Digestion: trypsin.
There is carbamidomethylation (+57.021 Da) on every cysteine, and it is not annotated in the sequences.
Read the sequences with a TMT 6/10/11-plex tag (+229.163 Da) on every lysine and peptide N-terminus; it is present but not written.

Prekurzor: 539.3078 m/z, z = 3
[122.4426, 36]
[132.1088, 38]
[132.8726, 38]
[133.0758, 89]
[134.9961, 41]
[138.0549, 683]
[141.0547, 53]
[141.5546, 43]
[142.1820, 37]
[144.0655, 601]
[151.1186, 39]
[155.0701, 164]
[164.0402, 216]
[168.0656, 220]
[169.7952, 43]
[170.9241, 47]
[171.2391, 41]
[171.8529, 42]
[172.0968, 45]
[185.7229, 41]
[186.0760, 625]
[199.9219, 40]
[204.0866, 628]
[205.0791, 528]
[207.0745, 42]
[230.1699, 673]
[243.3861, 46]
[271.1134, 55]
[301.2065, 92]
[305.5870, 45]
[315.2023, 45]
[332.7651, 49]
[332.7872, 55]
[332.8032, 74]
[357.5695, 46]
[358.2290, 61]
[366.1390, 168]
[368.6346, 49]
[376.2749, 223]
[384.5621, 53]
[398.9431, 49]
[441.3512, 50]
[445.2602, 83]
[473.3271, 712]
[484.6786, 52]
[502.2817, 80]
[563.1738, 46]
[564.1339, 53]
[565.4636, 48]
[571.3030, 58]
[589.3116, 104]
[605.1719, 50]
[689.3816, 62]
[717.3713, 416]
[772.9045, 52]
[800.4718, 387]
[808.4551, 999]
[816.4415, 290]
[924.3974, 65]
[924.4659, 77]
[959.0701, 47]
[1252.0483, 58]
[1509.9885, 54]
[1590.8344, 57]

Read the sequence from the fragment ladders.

The precursor m/z of 539.3078 at charge 3+ translates to a neutral mass of 1614.902 Da.

y series, read from the C-terminus, starting from water plus a proton (19.018):
y1 376.2749: +357.2571 = K(+229.16)
y2 473.3271: +97.0522 = P
y ion 800.4718: +327.1447 = a gap (residues unknown)
Step from the last y ion to MH+: 815.44 = a gap (residues unknown)

b ladder (N-terminus first), start = proton (1.007):
b1 301.2065: +300.1992 = A with the terminal +229.16
b2 358.2290: +57.0225 = G
b3 445.2602: +87.0312 = S
b4 502.2817: +57.0215 = G
b5 589.3116: +87.0299 = S
b6 717.3713: +128.0597 = Q
b7 816.4415: +99.0702 = V

These steps get as far as AGSGSQV[327.1447]PK, leaving the gaps open.

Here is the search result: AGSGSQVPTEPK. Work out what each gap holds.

PTE accounts for the 327.1447 gap (calc. 327.143).
Whole peptide: calculated 1614.898 Da, measured 1614.902.

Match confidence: 0.99
Assigned peaks: [(808.46, "p++"), (473.33, "y2"), (230.17, "whole tag"), (717.37, "b6"), (800.47, "y5"), (816.44, "b7"), (376.27, "y1"), (589.31, "b5"), (301.21, "b1"), (445.26, "b3"), (502.28, "b4"), (689.38, "a6"), (358.23, "b2"), (571.30, "b5-H2O")]